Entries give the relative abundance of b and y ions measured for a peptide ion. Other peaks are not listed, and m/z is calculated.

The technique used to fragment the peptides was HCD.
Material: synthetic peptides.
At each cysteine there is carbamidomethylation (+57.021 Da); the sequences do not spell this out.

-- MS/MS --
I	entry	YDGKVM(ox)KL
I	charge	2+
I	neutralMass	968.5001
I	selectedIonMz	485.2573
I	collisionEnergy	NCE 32
m/z | intensidad | asignación
----- | ----- | -----
806.444 | 1.000 | y7
691.417 | 0.840 | y6
279.098 | 0.630 | b2
346.212 | 0.540 | y6(2+)
407.232 | 0.380 | y3
403.726 | 0.340 | y7(2+)
506.301 | 0.320 | y4
260.197 | 0.300 | y2
132.102 | 0.250 | y1
563.282 | 0.200 | b5
419.710 | 0.160 | b7(2+)
634.396 | 0.110 | y5
710.318 | 0.110 | b6
838.413 | 0.090 | b7

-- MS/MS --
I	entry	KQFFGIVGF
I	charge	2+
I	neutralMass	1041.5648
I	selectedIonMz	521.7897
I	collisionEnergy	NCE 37
m/z | intensidad | asignación
----- | ----- | -----
166.086 | 1.000 | y1
223.108 | 0.750 | y2
721.403 | 0.340 | b6
608.319 | 0.180 | b5
404.229 | 0.070 | b3
257.161 | 0.060 | b2
322.176 | 0.060 | y3
820.472 | 0.050 | b7
551.298 | 0.040 | b4
877.493 | 0.020 | b8

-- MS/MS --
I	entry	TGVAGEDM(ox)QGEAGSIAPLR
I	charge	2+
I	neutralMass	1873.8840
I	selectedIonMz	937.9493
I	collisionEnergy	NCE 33
m/z | intensidad | asignación
----- | ----- | -----
385.256 | 1.000 | y3
970.532 | 0.880 | y10
456.293 | 0.710 | y4
784.468 | 0.640 | y8
713.430 | 0.550 | y7
258.145 | 0.460 | b3
1098.590 | 0.370 | y11
913.510 | 0.200 | y9
1360.653 | 0.190 | y13
656.409 | 0.180 | y6
175.119 | 0.160 | y1
569.377 | 0.160 | y5
1245.626 | 0.140 | y12
1546.717 | 0.140 | y15
329.182 | 0.120 | b4
159.076 | 0.110 | b2
515.246 | 0.080 | b6
630.273 | 0.080 | b7
809.380 | 0.080 | y16(2+)
1489.695 | 0.060 | y14
386.203 | 0.040 | b5
1091.431 | 0.040 | b11
1162.468 | 0.040 | b12
1617.754 | 0.040 | y16
962.388 | 0.030 | b10
288.203 | 0.020 | y2
773.862 | 0.020 | y15(2+)

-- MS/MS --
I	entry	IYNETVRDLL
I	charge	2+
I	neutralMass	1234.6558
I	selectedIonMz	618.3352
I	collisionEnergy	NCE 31
m/z | intensidad | asignación
----- | ----- | -----
959.516 | 1.000 | y8
1122.579 | 0.310 | y9
716.430 | 0.270 | y6
845.473 | 0.230 | y7
991.484 | 0.120 | b8
277.155 | 0.110 | b2
615.382 | 0.110 | y5
391.198 | 0.080 | b3
516.314 | 0.080 | y4
132.102 | 0.050 | y1

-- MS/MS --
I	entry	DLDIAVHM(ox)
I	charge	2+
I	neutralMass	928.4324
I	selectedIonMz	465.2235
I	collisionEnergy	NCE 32
m/z | intensidad | asignación
----- | ----- | -----
303.112 | 1.000 | y2
229.118 | 0.530 | b2
701.329 | 0.520 | y6
473.218 | 0.440 | y4
344.145 | 0.380 | b3
402.181 | 0.240 | y3
586.302 | 0.240 | y5
166.053 | 0.080 | y1
293.655 | 0.020 | y5(2+)

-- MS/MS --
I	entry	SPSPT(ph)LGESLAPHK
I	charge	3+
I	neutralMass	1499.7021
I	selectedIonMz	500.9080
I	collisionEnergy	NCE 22
m/z | intensidad | asignación
----- | ----- | -----
658.816 | 1.000 | y12(2+)
185.092 | 0.720 | b2
615.300 | 0.690 | y11(2+)
452.262 | 0.600 | y4
381.224 | 0.580 | y3
326.692 | 0.350 | y6(2+)
652.378 | 0.280 | y6
476.267 | 0.230 | y9(2+)
147.113 | 0.210 | y1
272.124 | 0.200 | b3
936.371 | 0.190 | b9
419.725 | 0.180 | y8(2+)
849.339 | 0.170 | b8
677.806 | 0.130 | b13(2+)
707.342 | 0.120 | y13(2+)
284.172 | 0.090 | y2
550.191 | 0.080 | b5
781.420 | 0.080 | y7
283.176 | 0.070 | y5(2+)
226.634 | 0.060 | y4(2+)
663.275 | 0.060 | b6
369.177 | 0.050 | b4
391.214 | 0.050 | y7(2+)
720.296 | 0.040 | b7
191.116 | 0.030 | y3(2+)
1049.455 | 0.030 | b10